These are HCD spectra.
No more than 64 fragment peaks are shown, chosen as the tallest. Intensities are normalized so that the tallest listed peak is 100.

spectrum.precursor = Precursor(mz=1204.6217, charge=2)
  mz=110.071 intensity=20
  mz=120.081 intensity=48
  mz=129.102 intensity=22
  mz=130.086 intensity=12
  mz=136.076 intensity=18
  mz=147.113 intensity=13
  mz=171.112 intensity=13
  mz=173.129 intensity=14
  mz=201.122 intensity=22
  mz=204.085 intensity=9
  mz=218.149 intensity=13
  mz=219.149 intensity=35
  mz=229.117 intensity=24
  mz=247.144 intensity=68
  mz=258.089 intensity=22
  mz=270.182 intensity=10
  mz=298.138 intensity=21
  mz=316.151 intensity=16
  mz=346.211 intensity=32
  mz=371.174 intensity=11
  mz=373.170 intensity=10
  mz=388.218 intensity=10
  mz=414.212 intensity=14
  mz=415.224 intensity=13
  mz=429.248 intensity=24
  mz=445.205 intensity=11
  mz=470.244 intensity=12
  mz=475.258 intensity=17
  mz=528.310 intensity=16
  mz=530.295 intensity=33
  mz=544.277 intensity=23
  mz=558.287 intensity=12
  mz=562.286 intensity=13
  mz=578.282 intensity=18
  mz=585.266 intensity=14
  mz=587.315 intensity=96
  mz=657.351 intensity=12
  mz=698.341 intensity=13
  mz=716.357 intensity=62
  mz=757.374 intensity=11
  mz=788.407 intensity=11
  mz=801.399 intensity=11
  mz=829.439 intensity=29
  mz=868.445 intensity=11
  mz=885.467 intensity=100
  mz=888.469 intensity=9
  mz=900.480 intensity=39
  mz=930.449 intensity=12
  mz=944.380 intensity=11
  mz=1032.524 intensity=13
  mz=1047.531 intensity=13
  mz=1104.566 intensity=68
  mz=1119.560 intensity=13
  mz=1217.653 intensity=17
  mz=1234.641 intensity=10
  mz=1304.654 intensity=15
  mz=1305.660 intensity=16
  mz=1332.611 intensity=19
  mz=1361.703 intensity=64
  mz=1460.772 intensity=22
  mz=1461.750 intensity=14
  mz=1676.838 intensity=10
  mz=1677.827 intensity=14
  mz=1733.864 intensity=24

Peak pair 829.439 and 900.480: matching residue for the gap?
The distance between the peaks is 71.041, which fits the residue mass of alanine (A), 71.037.

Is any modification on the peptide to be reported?
No, none.

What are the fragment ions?
m/z 147.113: y1 +K
m/z 218.149: y2 +A
m/z 530.295: y5 +PSQ
m/z 587.315: y6 +G
m/z 716.357: y7 +E
m/z 829.439: y8 +I
m/z 900.480: y9 +A
m/z 1217.653: y12 +LGF
m/z 1460.772: y15 +VGS
m/z 1676.838: y17 +SE
m/z 1733.864: y18 +G
m/z 247.144: b2 +FV
m/z 346.211: b3 +V
m/z 475.258: b4 +E
m/z 562.286: b5 +S
m/z 1047.531: b10
m/z 1104.566: b11 +G
m/z 1304.654: b13 +SL
m/z 1361.703: b14 +G
m/z 129.102: y1-H2O
m/z 130.086: y1-NH3
m/z 201.122: y2-NH3
m/z 415.224: y4-H2O
m/z 698.341: y7-H2O
m/z 544.277: b5-H2O
m/z 657.351: b6-H2O
m/z 930.449: b9-H2O
m/z 219.149: a2
m/z 171.112: int(IG)
m/z 229.117: int(VE)
m/z 298.138: int(VES-H2O)
m/z 316.151: int(VES)
m/z 373.170: int(GSEV)
m/z 120.081: imm(F)
m/z 1305.660: b13 M+1
m/z 1677.827: y17 M+1

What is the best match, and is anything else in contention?
FVVESIGSEVGSLGFAIEGPSQAK
How sure: very high, 99%